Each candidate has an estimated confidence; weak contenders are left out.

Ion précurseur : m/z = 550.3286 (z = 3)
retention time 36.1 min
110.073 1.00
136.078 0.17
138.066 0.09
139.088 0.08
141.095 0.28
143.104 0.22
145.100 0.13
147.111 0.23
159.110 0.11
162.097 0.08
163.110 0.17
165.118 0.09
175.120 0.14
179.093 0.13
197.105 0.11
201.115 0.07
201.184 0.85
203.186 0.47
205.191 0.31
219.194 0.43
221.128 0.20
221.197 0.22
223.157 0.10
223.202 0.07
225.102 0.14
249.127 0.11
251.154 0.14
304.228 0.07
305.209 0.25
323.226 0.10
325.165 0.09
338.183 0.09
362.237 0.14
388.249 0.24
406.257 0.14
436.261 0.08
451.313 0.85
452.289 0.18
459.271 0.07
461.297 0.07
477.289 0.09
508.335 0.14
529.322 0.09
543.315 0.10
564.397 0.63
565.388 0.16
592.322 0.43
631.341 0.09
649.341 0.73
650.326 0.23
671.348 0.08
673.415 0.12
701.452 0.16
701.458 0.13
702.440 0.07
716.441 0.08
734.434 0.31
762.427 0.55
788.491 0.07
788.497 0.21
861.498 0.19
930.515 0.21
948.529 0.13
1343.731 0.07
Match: [iTRAQ8plex]-TADGIVSHLK[iTRAQ8plex]
Assignment confidence: confident
Alternatives: nothing close
Elemental formula: C59[13C]14H125N19[15N]2O21; Mass error: -7.8 ppm; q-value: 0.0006; From protein: Protein disulfide-isomerase A3 (PDIA3, P30101); Protein's organism: Homo sapiens; Precursor neutral mass: 1647.964 Da; Residues whose order the peaks leave open: none
Peak assignments: 451.313 y1; 564.397 y2; 701.458 y3; 788.491 y4; 406.257 b1; 477.289 b2; 592.322 b3; 649.341 b4; 762.427 b5; 861.498 b6; 948.529 b7; 631.341 b4-H2O; 930.515 b7-H2O; 734.434 a5; 338.183 int. SHL; 110.073 Imm-H; 305.209 tag ion

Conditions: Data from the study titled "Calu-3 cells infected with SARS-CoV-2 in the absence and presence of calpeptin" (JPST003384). organism=Homo sapiens. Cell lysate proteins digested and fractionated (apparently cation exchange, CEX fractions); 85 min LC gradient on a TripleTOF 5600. Conditions of this sample: strain: Calu-3; material: cells. For digestion, trypsin was used. The data come from TripleTOF 5600.